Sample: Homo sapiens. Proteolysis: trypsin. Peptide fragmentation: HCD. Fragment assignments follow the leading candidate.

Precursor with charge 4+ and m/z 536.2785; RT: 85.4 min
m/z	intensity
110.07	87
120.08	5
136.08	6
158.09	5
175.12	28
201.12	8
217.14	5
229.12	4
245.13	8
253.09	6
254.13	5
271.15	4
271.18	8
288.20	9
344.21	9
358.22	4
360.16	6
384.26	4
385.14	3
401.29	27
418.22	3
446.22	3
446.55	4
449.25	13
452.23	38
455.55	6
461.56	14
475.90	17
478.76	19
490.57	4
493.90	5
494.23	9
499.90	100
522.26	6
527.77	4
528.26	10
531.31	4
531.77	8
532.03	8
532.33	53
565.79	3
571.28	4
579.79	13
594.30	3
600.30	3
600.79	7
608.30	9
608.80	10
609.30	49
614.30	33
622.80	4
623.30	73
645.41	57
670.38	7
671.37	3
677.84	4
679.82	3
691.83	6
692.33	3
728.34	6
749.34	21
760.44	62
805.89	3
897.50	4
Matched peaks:
- y1, 175.12
- y2, 288.20
- y3, 401.29
- y4, 532.33
- y5, 645.41
- y6, 760.44
- y7, 897.50
- y7^2, 449.25
- y12^2, 679.82
- y13^2, 728.34
- b2, 271.15
- b3, 418.22
- b4, 531.31
- b5^2, 344.21
- b8^2, 478.76
- b10^2, 579.79
- b11^2, 623.30
- b12^2, 691.83
- b12^3, 461.56
- b13^2, 749.34
- b13^3, 499.90
- b14^2, 805.89
- y1-17, 158.09
- y2-17, 271.18
- y3-17, 384.26
- b2-17, 254.13
- b5-17, 670.38
- b10-17^2, 571.28
- b11-18^2, 614.30
- prec-18^4, 531.77
- prec-17^4, 532.03
- internal DL-28, 201.12
- internal LM-28, 217.14
- internal DL, 229.12
- internal LM, 245.13
- internal HD, 253.09
- internal LML, 358.22
- internal DLM, 360.16
- internal PGDD, 385.14
- imm. H, 110.07
- imm. F, 120.08
Peptide matches: {"NRFLRPGDDSSHDLMLLR": "99%"}
Chemical formula: C91H148N30O28S
Mass error: +2.3 ppm
Share of listed intensity explained: 78%
Neutral mass: 2141.085 Da